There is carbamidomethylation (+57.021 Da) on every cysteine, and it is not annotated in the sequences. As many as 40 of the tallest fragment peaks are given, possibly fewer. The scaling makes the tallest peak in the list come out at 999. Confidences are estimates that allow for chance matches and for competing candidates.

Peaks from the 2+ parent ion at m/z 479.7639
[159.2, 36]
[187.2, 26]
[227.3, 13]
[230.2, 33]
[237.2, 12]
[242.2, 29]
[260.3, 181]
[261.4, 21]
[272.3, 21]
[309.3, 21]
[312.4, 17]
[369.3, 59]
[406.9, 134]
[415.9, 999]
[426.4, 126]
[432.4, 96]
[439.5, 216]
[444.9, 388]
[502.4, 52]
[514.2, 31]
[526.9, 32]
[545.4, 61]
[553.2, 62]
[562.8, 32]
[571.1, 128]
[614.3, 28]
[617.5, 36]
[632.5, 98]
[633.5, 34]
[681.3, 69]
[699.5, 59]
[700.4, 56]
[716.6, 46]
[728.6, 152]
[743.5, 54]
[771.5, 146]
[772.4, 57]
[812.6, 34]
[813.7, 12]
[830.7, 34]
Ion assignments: y2 +IK (260.3) | y4 +GD (432.4) | y5 +L (545.4) | y6 +S (632.5) | y8 +PT (830.7) | y8^2 (415.9) | b8 (699.5) | y7-17 (716.6) | y8-18^2 (406.9) | b4-18 (309.3) | y6 M+1 (633.5)
Possible sequences:
  AGPTSLGDIK: 99%
PTMs: none
Chemical formula: C41H71N11O15
Mass error: +0.1 ppm
Cleavages seen: 5 of 9
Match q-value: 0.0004
Protein match: TRAF-type zinc finger domain-containing protein 1 (Trafd1, Q3UDK1)
Observed mass: 957.513 Da

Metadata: Sample species: Mus musculus. Recorded for this sample: material: testis lysate; treatment: immunoprecipitation with anti-ASB9 antibody; extract: ASB9 immunoprecipitate, in-gel digest. For digestion, trypsin was used. Run on LTQ Orbitrap Velos. Expect fragment mass errors of up to 0.5 m/z.